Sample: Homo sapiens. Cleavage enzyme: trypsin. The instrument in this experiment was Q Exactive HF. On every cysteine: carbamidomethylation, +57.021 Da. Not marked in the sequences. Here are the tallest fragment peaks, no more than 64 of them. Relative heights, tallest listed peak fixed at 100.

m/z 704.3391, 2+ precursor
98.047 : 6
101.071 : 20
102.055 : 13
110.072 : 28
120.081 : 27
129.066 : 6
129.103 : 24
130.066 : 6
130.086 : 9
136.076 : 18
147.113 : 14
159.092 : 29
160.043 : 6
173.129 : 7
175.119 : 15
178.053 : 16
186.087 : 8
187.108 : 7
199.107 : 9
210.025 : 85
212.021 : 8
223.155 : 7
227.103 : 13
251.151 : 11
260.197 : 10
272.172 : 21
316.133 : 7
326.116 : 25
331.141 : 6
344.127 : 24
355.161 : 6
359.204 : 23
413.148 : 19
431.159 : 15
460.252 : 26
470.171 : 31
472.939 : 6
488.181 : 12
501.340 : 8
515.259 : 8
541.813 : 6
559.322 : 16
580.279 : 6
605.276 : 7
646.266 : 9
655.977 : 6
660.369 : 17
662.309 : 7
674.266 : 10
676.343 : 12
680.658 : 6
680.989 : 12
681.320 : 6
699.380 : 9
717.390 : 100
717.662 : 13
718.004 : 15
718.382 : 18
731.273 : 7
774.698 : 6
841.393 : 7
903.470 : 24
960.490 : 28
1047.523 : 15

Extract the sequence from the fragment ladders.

Precursor record: m/z 704.3391 | charge 2+ | neutral mass 1406.664 Da.

In the y series, reading runs from the C-terminus and begins at water plus a proton (19.018):
y1 175.119: +156.101 = R
y2 272.172: +97.053 = P
y3 359.204: +87.032 = S
y4 460.252: +101.048 = T
y5 559.322: +99.070 = V
y6 660.369: +101.047 = T
y7 717.390: +57.021 = G
y8 903.470: +186.080 = W
y9 960.490: +57.020 = G
y10 1047.523: +87.033 = S
Final y -> MH+: 360.15 = an unassigned stretch

Together the steps give <gap 360.15>SGWGTVTSPR, with each open stretch written as its mass.

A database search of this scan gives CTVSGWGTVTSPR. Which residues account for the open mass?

Gap 360.15 -> C[Carbamidomethyl]TV (360.147)
Total: 1406.661 Da calculated, 1406.664 Da from the precursor.

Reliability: very strong
Fragment matches:
175.12 → y1
272.17 → y2
359.20 → y3
460.25 → y4
559.32 → y5
660.37 → y6
717.39 → y7
903.47 → y8
960.49 → y9
1047.52 → y10
699.38 → y7-H2O
515.26 → y10-H2O(2+)
331.14 → int(SGW)
159.09 → immonium W